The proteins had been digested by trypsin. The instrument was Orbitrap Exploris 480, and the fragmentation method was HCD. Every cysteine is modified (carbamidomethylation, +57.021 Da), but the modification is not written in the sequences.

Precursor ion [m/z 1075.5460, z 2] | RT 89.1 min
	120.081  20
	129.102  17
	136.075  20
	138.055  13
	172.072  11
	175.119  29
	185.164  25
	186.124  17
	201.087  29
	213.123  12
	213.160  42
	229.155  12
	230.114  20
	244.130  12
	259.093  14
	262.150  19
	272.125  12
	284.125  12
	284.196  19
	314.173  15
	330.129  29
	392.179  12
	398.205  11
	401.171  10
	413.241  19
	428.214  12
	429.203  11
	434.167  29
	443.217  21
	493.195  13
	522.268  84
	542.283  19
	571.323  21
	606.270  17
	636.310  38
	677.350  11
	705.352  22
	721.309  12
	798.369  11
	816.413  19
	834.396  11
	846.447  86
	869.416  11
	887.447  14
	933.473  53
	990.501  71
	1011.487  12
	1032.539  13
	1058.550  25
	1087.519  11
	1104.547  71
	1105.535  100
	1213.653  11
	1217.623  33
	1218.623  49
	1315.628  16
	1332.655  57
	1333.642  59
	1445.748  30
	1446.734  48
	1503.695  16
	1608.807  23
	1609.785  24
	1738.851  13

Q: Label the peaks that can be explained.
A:
136.075 imm(Y)
172.072 int(NG)
175.119 y1
185.164 a2
201.087 int(AE)
213.160 b2
259.093 int(EE)
262.150 y2
284.196 b3
314.173 int(LAE)
330.129 int(AEE)
413.241 b4
443.217 int(LAEE)
493.195 int(AEEY)
522.268 y4
542.283 b5
636.310 y5
677.350 a6
705.352 b6
846.447 y7
869.416 y15^2+
990.501 y9
1087.519 y10-17
1104.547 y10
1217.623 b11
1218.623 b11 13C
1315.628 y12-17
1332.655 y12
1445.748 y13
1608.807 y14

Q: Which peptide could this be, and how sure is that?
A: {"VLAEEYLDINGSPINPYSR": "very strong, 99%"}

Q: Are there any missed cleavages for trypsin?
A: The peptide contains none.

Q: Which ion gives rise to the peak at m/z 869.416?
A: The m/z 869.416 peak is y15^2+, meaning the last 15 residues (EYLDINGSPINPYSR), charge 2+.